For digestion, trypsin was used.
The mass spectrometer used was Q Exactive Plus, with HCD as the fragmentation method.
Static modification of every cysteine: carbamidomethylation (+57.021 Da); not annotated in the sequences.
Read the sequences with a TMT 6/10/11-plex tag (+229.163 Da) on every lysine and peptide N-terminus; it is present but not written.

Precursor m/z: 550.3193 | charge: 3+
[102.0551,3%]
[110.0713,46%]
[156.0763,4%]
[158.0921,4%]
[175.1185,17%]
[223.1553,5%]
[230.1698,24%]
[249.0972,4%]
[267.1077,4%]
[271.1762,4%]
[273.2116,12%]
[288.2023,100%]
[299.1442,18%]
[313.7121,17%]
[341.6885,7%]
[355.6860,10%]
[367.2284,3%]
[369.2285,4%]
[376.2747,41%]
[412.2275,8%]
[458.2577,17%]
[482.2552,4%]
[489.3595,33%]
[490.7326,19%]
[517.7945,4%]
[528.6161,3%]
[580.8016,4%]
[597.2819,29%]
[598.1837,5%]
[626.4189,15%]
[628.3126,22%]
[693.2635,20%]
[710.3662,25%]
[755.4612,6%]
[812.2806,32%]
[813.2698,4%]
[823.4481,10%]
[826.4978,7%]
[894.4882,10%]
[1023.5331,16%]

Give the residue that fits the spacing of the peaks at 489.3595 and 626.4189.
It works out to 137.0594, which fits histidine (H) (residue mass 137.0589).

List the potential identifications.
HDDLLAEHIK [0.99]

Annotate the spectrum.
102.06 [imm E] | 110.07 [imm H] | 230.17 [tag ion] | 249.10 [int. EH-H2O] | 267.11 [int. EH] | 299.14 [b3²⁺] | 313.71 [y3²⁺] | 355.69 [b4²⁺] | 367.23 [b1] | 369.23 [y4-H2O²⁺] | 376.27 [y1] | 412.23 [b5²⁺] | 482.26 [b2] | 489.36 [y2] | 580.80 [b8²⁺] | 597.28 [b3] | 626.42 [y3] | 710.37 [b4] | 755.46 [y4] | 823.45 [b5] | 826.50 [y5] | 894.49 [b6] | 1023.53 [b7]

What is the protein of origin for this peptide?
Integrator complex subunit 3 (INTS3, A0A8V1AI04), residues 902 to 911.

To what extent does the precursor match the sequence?
The theoretical m/z is 550.3189, which gives an error of +0.6 ppm.

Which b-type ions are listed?
b1, b2, b3, b4, b5, b6, b7 and b8.